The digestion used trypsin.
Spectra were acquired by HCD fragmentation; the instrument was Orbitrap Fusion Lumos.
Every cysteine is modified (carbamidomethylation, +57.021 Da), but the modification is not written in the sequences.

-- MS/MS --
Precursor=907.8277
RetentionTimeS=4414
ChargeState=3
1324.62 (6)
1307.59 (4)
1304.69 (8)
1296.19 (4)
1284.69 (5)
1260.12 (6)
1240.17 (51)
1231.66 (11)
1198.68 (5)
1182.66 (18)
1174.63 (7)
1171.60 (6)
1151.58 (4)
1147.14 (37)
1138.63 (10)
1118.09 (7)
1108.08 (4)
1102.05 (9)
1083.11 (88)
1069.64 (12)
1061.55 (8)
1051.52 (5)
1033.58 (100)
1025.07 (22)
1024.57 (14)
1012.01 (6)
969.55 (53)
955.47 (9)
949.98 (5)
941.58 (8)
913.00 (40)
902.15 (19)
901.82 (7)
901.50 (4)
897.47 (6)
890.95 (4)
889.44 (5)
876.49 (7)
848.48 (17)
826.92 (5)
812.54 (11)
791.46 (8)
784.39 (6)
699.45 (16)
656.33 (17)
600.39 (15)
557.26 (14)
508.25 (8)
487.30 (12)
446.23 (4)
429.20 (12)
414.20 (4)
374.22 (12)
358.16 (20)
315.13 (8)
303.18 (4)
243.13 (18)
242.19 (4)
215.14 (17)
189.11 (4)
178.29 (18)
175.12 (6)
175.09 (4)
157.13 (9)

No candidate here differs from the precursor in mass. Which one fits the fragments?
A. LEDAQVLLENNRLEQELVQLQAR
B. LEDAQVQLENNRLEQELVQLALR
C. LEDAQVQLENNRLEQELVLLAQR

Answer: C
Tally of matched b and y ions: 16 for A, 29 for B and 34 for C.

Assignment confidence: 99%
Fragment annotation:
* 175.12 = y1+
* 215.14 = a2+
* 243.13 = b2+
* 303.18 = y2+
* 315.13 = int DAQ
* 358.16 = b3+
* 374.22 = y3+
* 414.20 = int DAQV
* 429.20 = b4+
* 487.30 = y4+
* 557.26 = b5+
* 600.39 = y5+
* 656.33 = b6+
* 699.45 = y6+
* 784.39 = b7+
* 791.46 = y13++
* 812.54 = y7+
* 826.92 = b14++
* 848.48 = y14++
* 890.95 = b15++
* 897.47 = b8+
* 901.82 = prec-H2O+++
* 902.15 = prec-NH3+++
* 913.00 = y15++
* 941.58 = y8+
* 955.47 = b16++
* 969.55 = y16++
* 1012.01 = b17++
* 1024.57 = y17-H2O++
* 1025.07 = y17-NH3++
* 1033.58 = y17++
* 1061.55 = b18++
* 1069.64 = y9+
* 1083.11 = y18++
* 1118.09 = b19++
* 1138.63 = y19-NH3++
* 1147.14 = y19++
* 1174.63 = b20++
* 1182.66 = y20++
* 1198.68 = y10+
* 1231.66 = y21-NH3++
* 1240.17 = y21++
* 1296.19 = y22-NH3++
* 1304.69 = y22++